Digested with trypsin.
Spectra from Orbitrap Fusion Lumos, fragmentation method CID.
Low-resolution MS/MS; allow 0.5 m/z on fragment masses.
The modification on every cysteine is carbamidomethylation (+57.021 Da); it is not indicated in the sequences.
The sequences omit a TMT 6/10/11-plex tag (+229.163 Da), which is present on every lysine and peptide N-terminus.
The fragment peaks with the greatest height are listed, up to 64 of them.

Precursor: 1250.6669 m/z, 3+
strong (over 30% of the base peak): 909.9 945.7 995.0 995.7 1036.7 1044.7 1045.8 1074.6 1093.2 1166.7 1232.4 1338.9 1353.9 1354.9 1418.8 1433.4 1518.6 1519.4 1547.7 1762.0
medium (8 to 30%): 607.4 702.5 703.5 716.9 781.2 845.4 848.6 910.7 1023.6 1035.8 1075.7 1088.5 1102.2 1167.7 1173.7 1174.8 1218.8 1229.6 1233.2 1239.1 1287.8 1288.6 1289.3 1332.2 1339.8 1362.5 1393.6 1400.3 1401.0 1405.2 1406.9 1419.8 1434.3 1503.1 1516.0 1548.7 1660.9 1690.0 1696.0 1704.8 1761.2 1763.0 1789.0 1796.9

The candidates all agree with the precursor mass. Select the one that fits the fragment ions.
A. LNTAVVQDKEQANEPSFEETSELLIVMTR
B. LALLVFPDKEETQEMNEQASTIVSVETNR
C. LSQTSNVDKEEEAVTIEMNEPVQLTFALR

C = LSQTSNVDKEEEAVTIEMNEPVQLTFALR.

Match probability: 0.90
Labelled peaks: 1353.9 (b20²⁺), 1166.7 (b17²⁺), 1045.8 (b15²⁺), 1044.7 (y9), 1547.7 (y13), 1036.7 (b15-H2O²⁺), 945.7 (b13²⁺), 1093.2 (b16-H2O²⁺), 1338.9 (y21²⁺), 1232.4 (b18²⁺), 995.0 (b14²⁺), 1074.6 (b8), 909.9 (b12²⁺), 1762.0 (y15), 1418.8 (y12), 1548.7 (y13 13C), 1660.9 (y14 or y27²⁺), 1102.2 (b16²⁺), 1289.3 (b19²⁺), 845.4 (b11²⁺), 1419.8 (y12 13C), 1763.0 (y15 13C), 781.2 (b10²⁺), 1690.0 (b11), 703.5 (y6-NH3), 1075.7 (b8 13C), 1287.8 (y11), 702.5 (y6-H2O), 1704.8 (y28²⁺), 607.4 (y5), 1173.7 (y10), 1516.0 (b23²⁺), 1174.8 (y10 13C), 1503.1 (y24²⁺), 848.6 (y7)